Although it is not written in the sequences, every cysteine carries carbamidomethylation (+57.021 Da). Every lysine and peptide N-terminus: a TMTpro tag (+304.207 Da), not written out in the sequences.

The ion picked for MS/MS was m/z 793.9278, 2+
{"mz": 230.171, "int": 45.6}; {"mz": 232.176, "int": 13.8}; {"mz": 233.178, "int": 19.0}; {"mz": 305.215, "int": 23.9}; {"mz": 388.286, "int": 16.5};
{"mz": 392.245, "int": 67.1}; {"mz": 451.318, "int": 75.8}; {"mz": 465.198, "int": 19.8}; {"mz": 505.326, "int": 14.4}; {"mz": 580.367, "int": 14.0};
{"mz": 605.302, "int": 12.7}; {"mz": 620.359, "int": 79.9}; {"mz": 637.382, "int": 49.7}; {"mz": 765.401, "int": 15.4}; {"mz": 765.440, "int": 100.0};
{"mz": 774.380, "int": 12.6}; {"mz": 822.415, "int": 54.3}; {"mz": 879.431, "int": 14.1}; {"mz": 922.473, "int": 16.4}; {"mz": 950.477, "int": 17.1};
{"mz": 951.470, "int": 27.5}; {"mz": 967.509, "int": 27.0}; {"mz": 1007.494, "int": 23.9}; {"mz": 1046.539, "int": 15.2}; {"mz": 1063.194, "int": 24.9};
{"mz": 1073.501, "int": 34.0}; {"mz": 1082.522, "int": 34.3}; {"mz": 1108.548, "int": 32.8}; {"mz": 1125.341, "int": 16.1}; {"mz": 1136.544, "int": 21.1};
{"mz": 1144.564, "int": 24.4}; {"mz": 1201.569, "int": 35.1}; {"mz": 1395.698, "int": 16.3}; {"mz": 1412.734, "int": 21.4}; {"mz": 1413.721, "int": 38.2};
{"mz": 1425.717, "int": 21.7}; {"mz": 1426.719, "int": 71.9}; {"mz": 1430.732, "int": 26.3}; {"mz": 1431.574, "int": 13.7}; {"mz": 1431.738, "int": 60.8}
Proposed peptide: SLDSN[Deamidated]GAGEK
ID confidence: very strong, 98%
Modified residues: deamidation on N5
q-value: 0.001
Protein match: Bcl-2-like protein 13 (BCL2L13, Q9BXK5)
Location: 288-297
Protein's organism: Homo sapiens
Measured neutral mass: 1585.841 Da
Assigned peaks: y1 +K (451.318), y2 +E (580.367), y3 +G (637.382), y5 +GA (765.440), y7 +SN[Deamidated] (967.509), y8 +D (1082.522), b1 +S (392.245), b2 +L (505.326), b3 +D (620.359), b5 +SN[Deamidated] (822.415), b6 +G (879.431), b7 +A (950.477), b8 +G (1007.494), b9 +E (1136.544), a7 (922.473), a9 (1108.548), whole tag (305.215)

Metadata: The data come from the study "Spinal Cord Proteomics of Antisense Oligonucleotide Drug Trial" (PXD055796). The sample comes from Homo sapiens. Conditions of this sample: run type: fraction series; material: spinal cord tissue; extract: high-pH reversed-phase peptide fraction; fraction: 54. Protease used: trypsin. Data were collected with HCD fragmentation on Orbitrap Astral.